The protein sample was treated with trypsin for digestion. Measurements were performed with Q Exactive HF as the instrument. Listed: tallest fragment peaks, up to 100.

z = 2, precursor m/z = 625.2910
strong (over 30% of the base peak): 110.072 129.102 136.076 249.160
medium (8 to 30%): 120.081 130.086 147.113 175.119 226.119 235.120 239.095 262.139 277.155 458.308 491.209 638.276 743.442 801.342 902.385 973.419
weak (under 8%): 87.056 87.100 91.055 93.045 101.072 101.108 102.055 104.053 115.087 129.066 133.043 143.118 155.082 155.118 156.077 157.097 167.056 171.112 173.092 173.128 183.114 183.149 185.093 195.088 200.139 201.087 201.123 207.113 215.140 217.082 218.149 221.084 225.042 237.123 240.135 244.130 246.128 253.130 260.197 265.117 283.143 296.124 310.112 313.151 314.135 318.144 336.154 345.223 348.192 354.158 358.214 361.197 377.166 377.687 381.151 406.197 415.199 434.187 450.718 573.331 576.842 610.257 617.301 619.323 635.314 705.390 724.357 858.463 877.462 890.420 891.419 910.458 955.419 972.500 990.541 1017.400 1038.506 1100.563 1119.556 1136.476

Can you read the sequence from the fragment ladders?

The precursor, m/z 625.2910 with charge state 2+, has neutral mass 1248.567 Da.

y series from the C-terminal end, starting value H2O + H+ (19.018):
y1 147.113: +128.095 = K
y2 262.139: +115.026 = D
y3 377.166: +115.027 = D
y4 434.187: +57.021 = G
y5 491.209: +57.022 = G
y6 638.276: +147.067 = F
y7 801.342: +163.066 = Y
y8 902.385: +101.043 = T
y9 973.419: +71.034 = A
y10 1136.476: +163.057 = Y
Spacing between the final y ion and MH+: 113.10 = L/I

From a start of one proton (1.007), the b ions read from the N-terminal end:
b2 277.155: +276.148 = a mass that would fit L/I + Y
b3 348.192: +71.037 = A

Matched to IYATYFGGDDK, 1248.566 Da calc. The mass differences alone cannot distinguish L from I.

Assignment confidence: 0.99
Annotation:
* 101.108 = imm K
* 120.081 = imm F
* 129.102 = y1-H2O
* 130.086 = y1-NH3
* 136.076 = imm Y
* 147.113 = y1
* 155.082 = internal-AT-H2O
* 173.092 = internal-AT
* 237.123 = internal-TY-CO
* 244.130 = y2-H2O
* 249.160 = a2
* 262.139 = y2
* 265.117 = internal-TY
* 277.155 = b2
* 318.144 = internal-YAT-H2O
* 336.154 = internal-YAT
* 348.192 = b3
* 377.166 = y3
* 434.187 = y4
* 491.209 = y5
* 638.276 = y6
* 801.342 = y7
* 902.385 = y8
* 955.419 = y9-H2O
* 973.419 = y9
* 1136.476 = y10